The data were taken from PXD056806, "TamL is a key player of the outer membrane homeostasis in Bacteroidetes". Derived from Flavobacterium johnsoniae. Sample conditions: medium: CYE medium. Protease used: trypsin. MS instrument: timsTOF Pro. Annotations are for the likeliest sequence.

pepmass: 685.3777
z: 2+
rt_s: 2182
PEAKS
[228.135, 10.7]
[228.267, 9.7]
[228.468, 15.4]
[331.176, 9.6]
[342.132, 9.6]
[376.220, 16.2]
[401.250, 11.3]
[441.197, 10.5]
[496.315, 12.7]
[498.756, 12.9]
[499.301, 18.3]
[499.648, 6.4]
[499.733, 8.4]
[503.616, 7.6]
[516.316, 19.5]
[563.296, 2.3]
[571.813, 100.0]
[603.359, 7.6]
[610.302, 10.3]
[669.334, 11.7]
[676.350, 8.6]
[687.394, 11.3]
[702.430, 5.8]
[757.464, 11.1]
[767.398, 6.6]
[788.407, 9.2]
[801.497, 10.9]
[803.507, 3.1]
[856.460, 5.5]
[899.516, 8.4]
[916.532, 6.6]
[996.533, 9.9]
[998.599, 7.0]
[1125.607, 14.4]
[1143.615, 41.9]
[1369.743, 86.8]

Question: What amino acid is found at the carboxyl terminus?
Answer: Lysine (K)

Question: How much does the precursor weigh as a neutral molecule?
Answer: A neutral mass of 1368.741 Da follows from (m/z − 1.00728) × 2.

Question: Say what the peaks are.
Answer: 603.359 -> y5, 702.430 -> y6 +V, 801.497 -> y7 +V, 401.250 -> y7^2, 916.532 -> y8 +D, 571.813 -> y10^2 +PE, 228.135 -> b2 +NL, 767.398 -> b7, 499.301 -> y4-NH3, 1125.607 -> y10-NH3, 563.296 -> y10-NH3^2, 1369.743 -> p, 342.132 -> internal PED, 441.197 -> internal PEDV

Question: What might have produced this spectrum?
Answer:
  NLPEDVVSVNRK	0.99

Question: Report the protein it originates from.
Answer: Regulator of nucleoside diphosphate kinase (SAMN05444388_10536, A0A1M5NLG5), residues 47 to 58.

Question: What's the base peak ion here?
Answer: Assignment for m/z 571.813: y10^2, i.e. the last 10 residues (PEDVVSVNRK), charge 2+.

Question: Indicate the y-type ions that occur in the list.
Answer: y5, y6, y7, y8 and y10.

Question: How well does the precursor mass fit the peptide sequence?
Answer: The m/z calculates to 685.3753, so the error is +3.4 ppm.